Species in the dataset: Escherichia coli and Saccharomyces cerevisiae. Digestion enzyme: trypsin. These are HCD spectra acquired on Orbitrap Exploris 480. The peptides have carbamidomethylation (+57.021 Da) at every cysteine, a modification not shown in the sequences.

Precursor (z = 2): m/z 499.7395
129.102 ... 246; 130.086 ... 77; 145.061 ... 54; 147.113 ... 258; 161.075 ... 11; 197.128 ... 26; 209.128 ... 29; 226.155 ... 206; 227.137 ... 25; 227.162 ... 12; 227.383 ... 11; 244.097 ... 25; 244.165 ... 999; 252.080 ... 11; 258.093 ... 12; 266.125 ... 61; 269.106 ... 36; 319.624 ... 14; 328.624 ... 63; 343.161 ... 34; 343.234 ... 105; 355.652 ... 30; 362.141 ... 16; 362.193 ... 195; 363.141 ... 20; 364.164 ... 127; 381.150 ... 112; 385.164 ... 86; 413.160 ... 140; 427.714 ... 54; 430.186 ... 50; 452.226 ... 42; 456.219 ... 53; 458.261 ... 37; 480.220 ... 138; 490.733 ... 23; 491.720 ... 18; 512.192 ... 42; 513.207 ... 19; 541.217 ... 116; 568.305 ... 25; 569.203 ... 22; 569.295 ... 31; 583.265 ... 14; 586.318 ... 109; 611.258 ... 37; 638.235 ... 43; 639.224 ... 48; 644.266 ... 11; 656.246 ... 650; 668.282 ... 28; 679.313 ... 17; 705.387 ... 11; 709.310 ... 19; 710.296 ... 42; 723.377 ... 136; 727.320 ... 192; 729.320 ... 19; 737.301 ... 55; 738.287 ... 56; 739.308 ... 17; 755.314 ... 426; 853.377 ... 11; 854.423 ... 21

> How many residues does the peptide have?
9 residues.

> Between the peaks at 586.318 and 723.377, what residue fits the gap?
The gap amounts to 137.059; the matching residue is histidine (H) at residue mass 137.059.

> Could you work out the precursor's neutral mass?
The m/z less the proton mass (1.00728), all multiplied by 2, is 997.464 Da.

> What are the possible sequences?
SGMHQDVPK (firm, 99%)

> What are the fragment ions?
147.113 y1 +K, 244.165 y2 +P, 343.234 y3 +V, 458.261 y4 +D, 586.318 y5 +Q, 723.377 y6 +H, 362.193 y6(2+), 854.423 y7 +M, 427.714 y7(2+), 456.219 y8(2+) +G, 145.061 b2 +SG, 413.160 b4 +MH, 541.217 b5 +Q, 656.246 b6 +D, 328.624 b6(2+), 755.314 b7 +V, 129.102 y1-H2O, 130.086 y1-NH3, 226.155 y2-H2O, 227.137 y2-NH3, 568.305 y5-H2O, 569.295 y5-NH3, 258.093 b3-H2O, 638.235 b6-H2O, 639.224 b6-NH3, 319.624 b6-H2O(2+), 737.301 b7-H2O, 738.287 b7-NH3, 385.164 a4, 727.320 a7, 490.733 parent-H2O(2+), 197.128 internal VP, 266.125 internal HQ, 269.106 internal MH, 343.161 internal QDV, 381.150 internal HQD, 480.220 internal HQDV, 512.192 internal MHQD

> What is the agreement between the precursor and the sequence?
-0.7 ppm, based on a calculated m/z of 499.7398.

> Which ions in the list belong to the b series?
b2, b4, b5, b6 and b7.

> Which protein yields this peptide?
Peptidyl-prolyl cis-trans isomerase B (ppiB, P23869, Escherichia coli), residues 144 to 152.

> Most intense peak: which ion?
The ion at m/z 244.165 is y2, corresponding to the last 2 residues (PK), charge 1+.